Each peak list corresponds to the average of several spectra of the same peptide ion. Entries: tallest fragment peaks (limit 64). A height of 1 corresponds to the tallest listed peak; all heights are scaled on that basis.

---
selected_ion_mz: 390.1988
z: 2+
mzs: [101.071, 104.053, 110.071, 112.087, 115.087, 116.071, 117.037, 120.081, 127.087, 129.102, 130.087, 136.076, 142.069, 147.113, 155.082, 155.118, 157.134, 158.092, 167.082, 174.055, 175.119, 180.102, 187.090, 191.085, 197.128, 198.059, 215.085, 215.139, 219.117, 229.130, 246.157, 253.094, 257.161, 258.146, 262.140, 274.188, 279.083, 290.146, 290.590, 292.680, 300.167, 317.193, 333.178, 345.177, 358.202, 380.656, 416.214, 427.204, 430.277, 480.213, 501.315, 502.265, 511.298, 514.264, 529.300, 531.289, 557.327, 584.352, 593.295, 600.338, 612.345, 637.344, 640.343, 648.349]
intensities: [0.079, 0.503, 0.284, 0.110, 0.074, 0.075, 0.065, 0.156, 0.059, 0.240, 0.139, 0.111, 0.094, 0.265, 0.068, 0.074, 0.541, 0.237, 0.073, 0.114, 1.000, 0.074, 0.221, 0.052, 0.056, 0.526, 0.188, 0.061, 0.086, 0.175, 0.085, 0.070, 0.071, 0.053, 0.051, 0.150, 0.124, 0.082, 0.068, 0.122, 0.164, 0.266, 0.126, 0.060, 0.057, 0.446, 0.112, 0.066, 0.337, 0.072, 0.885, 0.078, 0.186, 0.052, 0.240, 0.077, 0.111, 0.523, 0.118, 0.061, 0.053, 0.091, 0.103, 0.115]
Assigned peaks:
ion	m/z
y1	175.119
y2	246.157
y3	317.193
y4	430.277
y5	501.315
y6	648.349
b2	279.083
y1-NH3	158.092
y2-NH3	229.130
y3-NH3	300.167
y6-CH4SO	584.352
b2-CH4SO	215.085
precursor-CH4SO++	358.202
imm(M)	104.053
imm(R-NH3)	112.087
Sequences that fit:
- MM(+15.99)ALAAR | 80%
- M(+15.99)MALAAR | 20%
Same sequence; the site is what is uncertain.

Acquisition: The specimen is from Escherichia coli. The peptide ions were fragmented by HCD.